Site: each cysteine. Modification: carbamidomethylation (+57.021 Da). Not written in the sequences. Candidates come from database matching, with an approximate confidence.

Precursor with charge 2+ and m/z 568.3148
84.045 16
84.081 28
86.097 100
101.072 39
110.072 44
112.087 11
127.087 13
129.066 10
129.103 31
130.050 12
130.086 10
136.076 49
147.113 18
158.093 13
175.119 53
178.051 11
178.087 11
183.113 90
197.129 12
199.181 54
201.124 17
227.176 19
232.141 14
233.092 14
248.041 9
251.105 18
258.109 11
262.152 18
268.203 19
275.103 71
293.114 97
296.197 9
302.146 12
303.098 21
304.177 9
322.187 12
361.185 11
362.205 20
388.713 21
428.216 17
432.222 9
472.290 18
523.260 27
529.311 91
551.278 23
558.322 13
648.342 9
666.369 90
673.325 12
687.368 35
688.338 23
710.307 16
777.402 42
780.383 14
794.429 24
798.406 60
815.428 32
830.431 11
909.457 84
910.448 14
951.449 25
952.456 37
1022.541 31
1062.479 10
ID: LIDQHGPISR [confident]
Modifications: none
Formula: C49H82N16O15
Theoretical neutral mass: 1134.6146 Da
Backbone bonds with an ion: 8 of 9
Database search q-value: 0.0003
Neutral mass: 1134.615 Da
Stretches of unproven order: P7-I8
Explained peaks: immonium Q-NH3 = 84.045, immonium L/I = 86.097, immonium Q = 101.072, immonium H = 110.072, immonium R-NH3 = 112.087, y1-NH3 = 158.093, y1 = 175.119, a2 = 199.181, b2 = 227.176, y2 = 262.152, y7-H2O²⁺ = 388.713, y4 = 472.290, y5 = 529.311, y6 = 666.369, y7-NH3 = 777.402, y7 = 794.429, y8 = 909.457, y9 = 1022.541

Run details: Organism of origin: Enterobacter cloacae. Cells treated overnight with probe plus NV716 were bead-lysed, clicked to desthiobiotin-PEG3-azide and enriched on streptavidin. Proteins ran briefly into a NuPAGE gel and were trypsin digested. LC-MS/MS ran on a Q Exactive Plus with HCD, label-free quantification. Conditions of this sample: strain: ATCC 23355; material: cell lysate; extract: streptavidin enrichment of click-labelled proteins. Enzyme: trypsin. Note that the instrument was Q Exactive Plus. Peaks come from MaxQuant's processed lists, in which most multiply charged fragments are given as 1+.